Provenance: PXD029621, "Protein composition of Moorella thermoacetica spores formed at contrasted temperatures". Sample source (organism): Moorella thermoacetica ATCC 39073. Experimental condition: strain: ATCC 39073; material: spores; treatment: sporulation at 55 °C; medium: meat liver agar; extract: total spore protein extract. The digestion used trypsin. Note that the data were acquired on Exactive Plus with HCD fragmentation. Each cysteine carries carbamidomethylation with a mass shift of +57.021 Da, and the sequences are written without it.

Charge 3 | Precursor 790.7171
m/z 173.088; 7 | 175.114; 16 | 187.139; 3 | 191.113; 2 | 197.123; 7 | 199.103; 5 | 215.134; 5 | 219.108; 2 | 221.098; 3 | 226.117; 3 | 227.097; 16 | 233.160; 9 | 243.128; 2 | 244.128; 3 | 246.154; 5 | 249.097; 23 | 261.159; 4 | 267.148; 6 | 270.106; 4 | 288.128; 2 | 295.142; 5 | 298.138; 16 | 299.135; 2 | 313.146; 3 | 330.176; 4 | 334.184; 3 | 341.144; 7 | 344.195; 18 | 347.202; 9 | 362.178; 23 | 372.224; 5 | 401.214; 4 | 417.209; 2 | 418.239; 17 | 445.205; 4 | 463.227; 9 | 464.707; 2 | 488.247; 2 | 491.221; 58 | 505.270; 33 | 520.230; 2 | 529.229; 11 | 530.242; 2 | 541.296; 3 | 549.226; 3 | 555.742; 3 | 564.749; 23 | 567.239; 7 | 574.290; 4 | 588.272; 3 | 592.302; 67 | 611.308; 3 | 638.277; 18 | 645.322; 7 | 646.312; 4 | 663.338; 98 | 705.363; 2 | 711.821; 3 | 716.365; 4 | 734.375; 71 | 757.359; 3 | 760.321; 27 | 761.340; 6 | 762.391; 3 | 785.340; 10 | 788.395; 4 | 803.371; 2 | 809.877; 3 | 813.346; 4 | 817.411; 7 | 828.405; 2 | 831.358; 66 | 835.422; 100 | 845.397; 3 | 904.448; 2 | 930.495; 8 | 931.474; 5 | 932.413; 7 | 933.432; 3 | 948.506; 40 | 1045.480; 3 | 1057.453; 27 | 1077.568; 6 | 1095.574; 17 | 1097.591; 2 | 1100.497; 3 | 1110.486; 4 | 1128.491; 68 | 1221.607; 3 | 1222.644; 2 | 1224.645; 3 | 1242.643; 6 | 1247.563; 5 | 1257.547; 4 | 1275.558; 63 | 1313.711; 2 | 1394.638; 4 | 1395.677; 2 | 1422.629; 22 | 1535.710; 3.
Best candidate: (-17.03)-QHLEPGDAPEAFFLTAASSATAR (99%)
Calculated monoisotopic mass: 2369.1288 Da
Error: +0.3 ppm
Explained intensity: 85%
Bonds covered: 19 of 22
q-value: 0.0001
Observed mass: 2369.129 Da
Residues the ladder does not order: Q1-H2, G6-D7, A22-R23
Peak annotations: 226.117 TAA-H2O internal, 244.128 TAA internal, 246.154 y2, 249.097 b2, 261.159 FL internal, 267.148 FF-CO internal, 270.106 PGD internal, 295.142 FF internal, 298.138 APE internal, 330.176 y3-NH3, 334.184 a3, 341.144 PGDA internal, 347.202 y3, 362.178 b3, 401.214 y4-NH3, 418.239 y4, 445.205 PEAF internal, 463.227 a4, 464.707 b9++, 488.247 y5-NH3, 491.221 b4, 505.270 y5, 520.230 b10-H2O++, 529.229 b10++, 555.742 b11-H2O++, 564.749 b11++, 567.239 PGDAPE internal, 574.290 y6-H2O, 588.272 b5, 592.302 y6, 638.277 b12++, 645.322 y7-H2O, 646.312 y7-NH3, 663.338 y7, 711.821 b13++, 716.365 y8-H2O, 734.375 y8, 760.321 b7, 809.877 b15-H2O++, 813.346 b8-H2O, 817.411 y9-H2O, 831.358 b8, 835.422 y9, 845.397 b16-H2O++, 930.495 y10-H2O, 931.474 y10-NH3, 933.432 b18++, 948.506 y10, 1057.453 b10, 1077.568 y11-H2O, 1095.574 y11, 1100.497 a11, 1110.486 b11-H2O, 1128.491 b11, 1242.643 y12, 1247.563 a12, 1257.547 b12-H2O, 1275.558 b12, 1394.638 a13, 1422.629 b13, 1535.710 b14